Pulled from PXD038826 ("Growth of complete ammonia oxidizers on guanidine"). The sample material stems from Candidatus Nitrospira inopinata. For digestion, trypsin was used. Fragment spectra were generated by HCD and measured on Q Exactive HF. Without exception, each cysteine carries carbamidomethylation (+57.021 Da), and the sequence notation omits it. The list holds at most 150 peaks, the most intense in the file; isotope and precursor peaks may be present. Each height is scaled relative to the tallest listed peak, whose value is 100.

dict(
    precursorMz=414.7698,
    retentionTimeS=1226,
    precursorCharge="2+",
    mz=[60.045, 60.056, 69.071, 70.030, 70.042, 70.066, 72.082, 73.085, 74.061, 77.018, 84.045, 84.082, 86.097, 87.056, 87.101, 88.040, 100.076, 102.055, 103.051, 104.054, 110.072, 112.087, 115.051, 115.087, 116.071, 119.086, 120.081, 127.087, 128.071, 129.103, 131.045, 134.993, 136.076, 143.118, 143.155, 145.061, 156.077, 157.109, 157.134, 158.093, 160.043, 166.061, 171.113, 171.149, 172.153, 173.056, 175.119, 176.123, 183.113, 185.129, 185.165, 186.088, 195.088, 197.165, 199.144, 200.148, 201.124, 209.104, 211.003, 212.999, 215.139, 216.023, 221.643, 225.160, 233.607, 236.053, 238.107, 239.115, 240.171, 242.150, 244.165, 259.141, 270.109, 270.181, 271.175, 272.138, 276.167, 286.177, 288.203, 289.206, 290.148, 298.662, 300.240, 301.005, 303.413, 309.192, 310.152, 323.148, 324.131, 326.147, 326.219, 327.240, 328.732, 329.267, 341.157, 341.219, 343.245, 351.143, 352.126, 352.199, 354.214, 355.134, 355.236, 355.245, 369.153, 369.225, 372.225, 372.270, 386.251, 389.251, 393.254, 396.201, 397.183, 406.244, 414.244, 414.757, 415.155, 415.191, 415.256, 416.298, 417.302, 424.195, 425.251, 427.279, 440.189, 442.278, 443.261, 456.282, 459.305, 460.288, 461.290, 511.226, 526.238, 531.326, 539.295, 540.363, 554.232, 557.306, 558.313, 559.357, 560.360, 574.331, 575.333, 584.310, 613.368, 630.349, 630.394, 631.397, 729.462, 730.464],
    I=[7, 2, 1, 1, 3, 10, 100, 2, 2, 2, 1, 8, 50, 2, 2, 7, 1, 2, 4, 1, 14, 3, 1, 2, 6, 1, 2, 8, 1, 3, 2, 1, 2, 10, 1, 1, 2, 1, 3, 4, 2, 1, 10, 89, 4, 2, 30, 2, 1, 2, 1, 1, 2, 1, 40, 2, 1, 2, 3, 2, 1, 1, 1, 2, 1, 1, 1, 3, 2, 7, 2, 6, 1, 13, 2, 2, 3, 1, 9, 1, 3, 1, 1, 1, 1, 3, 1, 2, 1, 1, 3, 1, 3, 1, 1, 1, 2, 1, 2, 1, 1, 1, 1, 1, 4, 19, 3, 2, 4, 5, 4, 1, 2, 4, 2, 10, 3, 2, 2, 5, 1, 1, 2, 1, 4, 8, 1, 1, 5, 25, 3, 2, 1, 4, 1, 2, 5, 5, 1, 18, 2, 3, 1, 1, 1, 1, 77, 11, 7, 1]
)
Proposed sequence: VVAVALTR
Probability correct: 99%
Modified residues: none
Formula: C37H69N11O10
Calculated mass: 827.5229 Da
Cleavages seen: 7 of 7
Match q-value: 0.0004
Taxon: Candidatus Nitrospira
Explained peaks: 72.08 imm(V), 73.09 imm(V) iso1, 74.06 imm(T), 86.10 imm(L/I), 87.10 imm(L/I) iso1, 112.09 imm(R-NH3), 143.12 int VA-CO, 157.11 y(1)-H2O, 157.13 int AL-CO, 158.09 y(1)-NH3, 171.11 int VA, 171.15 a(2), 172.15 a(2) iso1, 175.12 y(1), 176.12 y(1) iso1, 185.13 int AL, 199.14 b(2), 200.15 b(2) iso1, 215.14 int LT, 221.64 y(4)-H2O++, 242.15 int AVA, 259.14 y(2)-NH3, 270.18 b(3), 271.18 y(5)-H2O++, 276.17 y(2), 286.18 int ALT, 341.22 int VAVA, 355.24 int AVAL, 372.23 y(3)-NH3, 389.25 y(3), 442.28 y(4)-H2O, 443.26 y(4)-NH3, 460.29 y(4), 461.29 y(4) iso1, 559.36 y(5), 560.36 y(5) iso1, 613.37 y(6)-NH3, 630.39 y(6), 631.40 y(6) iso1, 729.46 y(7), 730.46 y(7) iso1